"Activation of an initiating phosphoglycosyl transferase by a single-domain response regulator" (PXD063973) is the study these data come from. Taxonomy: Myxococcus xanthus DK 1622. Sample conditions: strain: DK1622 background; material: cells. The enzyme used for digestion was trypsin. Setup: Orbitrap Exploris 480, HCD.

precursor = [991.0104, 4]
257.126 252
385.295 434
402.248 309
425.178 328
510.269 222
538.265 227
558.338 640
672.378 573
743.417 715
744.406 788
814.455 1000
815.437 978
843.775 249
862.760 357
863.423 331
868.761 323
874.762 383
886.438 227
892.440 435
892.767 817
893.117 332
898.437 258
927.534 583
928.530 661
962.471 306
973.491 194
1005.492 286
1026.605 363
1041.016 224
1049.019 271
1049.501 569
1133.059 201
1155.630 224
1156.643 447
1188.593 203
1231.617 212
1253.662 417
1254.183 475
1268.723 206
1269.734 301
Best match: QQQGIDGPLFLGMDTHALSSPAQQTALEVLAANGVQVR, 90%
Formula: C171H278N50O56S
Calculated mass: 3960.0163 Da
Explained intensity: 44%
Protein's organism: Myxococcus xanthus
Neutral mass: 3960.012 Da
Residues whose order the peaks leave open: Q3-S19, P21-A22, Q23-A26, G34-V35, Q36-R38
Peaks accounted for: {"402.25": "y3", "558.34": "y5", "672.38": "y6", "743.42": "y7", "814.46": "y8", "927.53": "y9", "1026.61": "y10", "1155.63": "y11", "1268.72": "y12", "257.13": "b2", "1005.49": "b19++", "1049.02": "b20++", "1133.06": "b22++", "425.18": "b4-NH3", "538.27": "b5-NH3", "928.53": "y9 M+1", "1269.73": "y12 M+1"}